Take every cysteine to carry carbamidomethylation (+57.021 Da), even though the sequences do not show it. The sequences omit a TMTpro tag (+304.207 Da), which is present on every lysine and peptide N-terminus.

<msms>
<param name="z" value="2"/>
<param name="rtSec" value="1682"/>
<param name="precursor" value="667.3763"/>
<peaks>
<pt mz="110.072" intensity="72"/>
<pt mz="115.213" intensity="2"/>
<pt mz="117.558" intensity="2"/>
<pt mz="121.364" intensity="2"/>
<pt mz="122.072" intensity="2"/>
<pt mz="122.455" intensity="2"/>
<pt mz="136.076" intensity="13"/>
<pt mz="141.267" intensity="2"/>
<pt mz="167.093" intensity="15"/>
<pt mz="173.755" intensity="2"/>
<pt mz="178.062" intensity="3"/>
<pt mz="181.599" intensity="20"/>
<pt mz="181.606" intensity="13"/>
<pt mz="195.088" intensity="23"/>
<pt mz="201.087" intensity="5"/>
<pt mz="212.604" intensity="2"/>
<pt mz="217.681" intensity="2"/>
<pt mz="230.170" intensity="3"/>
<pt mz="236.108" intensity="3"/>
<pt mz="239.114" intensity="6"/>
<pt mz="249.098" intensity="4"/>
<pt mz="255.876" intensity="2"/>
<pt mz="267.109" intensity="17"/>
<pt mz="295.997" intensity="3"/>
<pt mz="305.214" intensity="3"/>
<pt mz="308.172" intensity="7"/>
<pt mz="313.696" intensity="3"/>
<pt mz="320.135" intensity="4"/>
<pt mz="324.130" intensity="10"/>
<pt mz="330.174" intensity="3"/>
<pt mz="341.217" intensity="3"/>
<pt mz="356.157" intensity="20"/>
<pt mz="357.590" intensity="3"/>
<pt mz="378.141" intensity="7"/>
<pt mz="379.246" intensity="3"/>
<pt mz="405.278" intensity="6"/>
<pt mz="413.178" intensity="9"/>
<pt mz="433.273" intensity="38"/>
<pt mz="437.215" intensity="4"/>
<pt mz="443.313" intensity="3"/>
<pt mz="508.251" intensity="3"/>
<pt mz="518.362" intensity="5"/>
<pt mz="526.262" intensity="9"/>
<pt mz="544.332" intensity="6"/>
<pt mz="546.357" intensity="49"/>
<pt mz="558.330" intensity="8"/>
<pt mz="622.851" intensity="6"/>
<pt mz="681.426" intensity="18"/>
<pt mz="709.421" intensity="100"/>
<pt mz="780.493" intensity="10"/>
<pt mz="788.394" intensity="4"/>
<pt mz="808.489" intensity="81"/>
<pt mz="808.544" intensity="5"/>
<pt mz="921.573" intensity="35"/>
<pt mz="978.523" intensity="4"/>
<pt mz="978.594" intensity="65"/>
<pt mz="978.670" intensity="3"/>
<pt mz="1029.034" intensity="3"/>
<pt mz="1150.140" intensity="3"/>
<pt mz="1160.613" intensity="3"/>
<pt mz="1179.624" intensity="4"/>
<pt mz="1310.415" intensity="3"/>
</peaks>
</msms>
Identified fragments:
mz,ion
356.157,y3
413.178,y4
526.262,y5
788.394,y7
433.273,b1
546.357,b2
709.421,b3
808.489,b4
921.573,b5
978.594,b6
558.330,b7++
622.851,b8++
201.087,y2-H2O
508.251,y5-H2O
405.278,a1
518.362,a2
681.426,a3
780.493,a4
167.093,internal-GH-CO
195.088,internal-GH
239.114,internal-HE-CO
249.098,internal-HE-H2O
267.109,internal-HE
308.172,internal-LGH
324.130,internal-GHE
437.215,internal-LGHE
110.072,imm H
136.076,imm Y
305.214,whole tag
Shortlist:
1) QLYVLGHEA (99%)
PTMs: only the fixed ones
Molecular formula: C55[13C]7H97N13[15N]2O17
Monoisotopic mass: 1332.7362 Da
Measured neutral mass: 1332.738 Da
Peptide ends: one end was not made by the enzyme
Residues the ladder does not order: none

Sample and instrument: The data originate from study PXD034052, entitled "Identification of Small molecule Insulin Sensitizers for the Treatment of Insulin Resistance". Sample: Mus musculus. Recorded for this sample: multiplex: pooled TMTpro-16plex channels of mixed experimental conditions. Enzyme used for proteolysis: trypsin. Acquisition details: instrument Orbitrap Eclipse, fragmentation HCD.